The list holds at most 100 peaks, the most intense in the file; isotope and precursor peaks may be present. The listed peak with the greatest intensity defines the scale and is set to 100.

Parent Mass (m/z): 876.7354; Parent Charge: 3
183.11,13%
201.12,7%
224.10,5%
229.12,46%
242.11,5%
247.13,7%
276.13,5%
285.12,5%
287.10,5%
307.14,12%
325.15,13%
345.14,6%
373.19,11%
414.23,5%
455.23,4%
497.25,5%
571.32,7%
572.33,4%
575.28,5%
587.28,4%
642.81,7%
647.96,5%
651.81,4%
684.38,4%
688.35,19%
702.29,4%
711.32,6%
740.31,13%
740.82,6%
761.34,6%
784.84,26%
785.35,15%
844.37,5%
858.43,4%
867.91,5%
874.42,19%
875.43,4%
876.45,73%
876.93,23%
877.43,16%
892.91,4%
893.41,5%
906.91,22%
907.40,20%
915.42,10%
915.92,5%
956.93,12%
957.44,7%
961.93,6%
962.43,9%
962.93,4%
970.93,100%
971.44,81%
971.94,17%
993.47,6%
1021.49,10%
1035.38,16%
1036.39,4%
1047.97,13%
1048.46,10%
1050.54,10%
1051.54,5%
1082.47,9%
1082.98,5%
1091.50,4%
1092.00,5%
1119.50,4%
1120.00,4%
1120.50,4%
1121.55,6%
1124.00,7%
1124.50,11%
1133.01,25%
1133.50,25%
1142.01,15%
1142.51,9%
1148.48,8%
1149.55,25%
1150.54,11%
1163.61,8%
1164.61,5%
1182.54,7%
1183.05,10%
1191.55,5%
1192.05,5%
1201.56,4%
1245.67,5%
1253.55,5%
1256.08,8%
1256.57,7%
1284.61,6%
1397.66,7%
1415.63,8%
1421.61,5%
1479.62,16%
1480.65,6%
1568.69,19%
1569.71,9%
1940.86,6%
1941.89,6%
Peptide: DNGAWGTEHREPAFPFQPGSTVEV
Est. probability: 99%
Calculated monoisotopic mass: 2627.2041 Da | Intensity explained: 53% | Cleavages seen: 13 of 23 | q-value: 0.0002 | Taxon: Cricetulus griseus
Peak identities: b17(2+) = 970.93; b17(2+) 13C = 971.44; y2-H2O = 229.12; b14(2+) = 784.84; b21-H2O(2+) 13C = 1133.50; b21-H2O(2+) = 1133.01; b16(2+) = 906.91; y7 = 688.35; b14 = 1568.69; b17(2+) 13C2 = 971.94; b21(2+) = 1142.01; b14(2+) 13C = 785.35; b19(2+) = 1047.97; int TV-H2O = 183.11; int PFQ = 373.19; b10 = 1124.50; b22-H2O(2+) 13C = 1183.05; b20-H2O(2+) = 1082.47; b17-NH3(2+) = 962.43; b21(2+) 13C = 1142.51; b23(2+) = 1256.08; y2 = 247.13; b23(2+) 13C = 1256.57; int TV = 201.12; b22-H2O(2+) = 1182.54; b13(2+) = 711.32; b17 = 1940.86; b17-H2O(2+) = 961.93; int FQ = 276.13; b13 = 1421.61; b11 = 1253.55; int PGS-H2O = 224.10; b22(2+) 13C = 1192.05; int PGS = 242.11; b20-H2O(2+) 13C = 1082.98; b20(2+) 13C = 1092.00; b3 = 287.10; b22(2+) = 1191.55; b20(2+) = 1091.50; b17-NH3(2+) 13C = 962.93; b7 = 702.29

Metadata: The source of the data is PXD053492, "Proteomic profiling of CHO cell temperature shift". Organism of origin: Cricetulus griseus. Recorded for this sample: strain: CHO-K1 (monoclonal antibody producing); material: cells; medium: SFM-II; treatment: 37 °C (no shift). Enzymatic digestion was performed using trypsin. MS/MS on Orbitrap Eclipse, fragmentation by HCD.